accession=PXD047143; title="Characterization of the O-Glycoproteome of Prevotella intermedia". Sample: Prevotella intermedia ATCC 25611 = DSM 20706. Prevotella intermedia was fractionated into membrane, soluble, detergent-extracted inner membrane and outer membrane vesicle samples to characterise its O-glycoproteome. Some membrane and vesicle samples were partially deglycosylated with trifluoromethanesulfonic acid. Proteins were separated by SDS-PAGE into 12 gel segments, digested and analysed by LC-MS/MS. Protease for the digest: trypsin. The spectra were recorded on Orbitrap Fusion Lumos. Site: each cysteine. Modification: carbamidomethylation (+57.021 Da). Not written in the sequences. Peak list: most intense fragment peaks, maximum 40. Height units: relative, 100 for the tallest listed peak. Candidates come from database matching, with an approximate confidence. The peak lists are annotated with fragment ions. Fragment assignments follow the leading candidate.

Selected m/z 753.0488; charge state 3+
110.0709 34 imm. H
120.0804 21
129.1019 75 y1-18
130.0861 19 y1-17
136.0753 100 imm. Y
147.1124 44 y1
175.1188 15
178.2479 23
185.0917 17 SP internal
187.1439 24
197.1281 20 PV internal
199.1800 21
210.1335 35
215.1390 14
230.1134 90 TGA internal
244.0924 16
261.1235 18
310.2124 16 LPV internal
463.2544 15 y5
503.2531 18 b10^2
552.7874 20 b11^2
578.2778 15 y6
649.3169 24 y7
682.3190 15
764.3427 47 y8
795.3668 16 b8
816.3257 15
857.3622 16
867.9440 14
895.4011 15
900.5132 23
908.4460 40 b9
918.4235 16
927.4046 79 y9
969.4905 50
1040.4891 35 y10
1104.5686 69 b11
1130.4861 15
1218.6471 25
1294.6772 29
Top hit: LSESPSHGLPVILYDADSTGAK [secure, 99%]
Formula: C99H157N25O35
Bond coverage: 11 of 21
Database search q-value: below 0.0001
Precursor neutral mass: 2256.125 Da
Residues the ladder does not order: L1-G8, S18-A21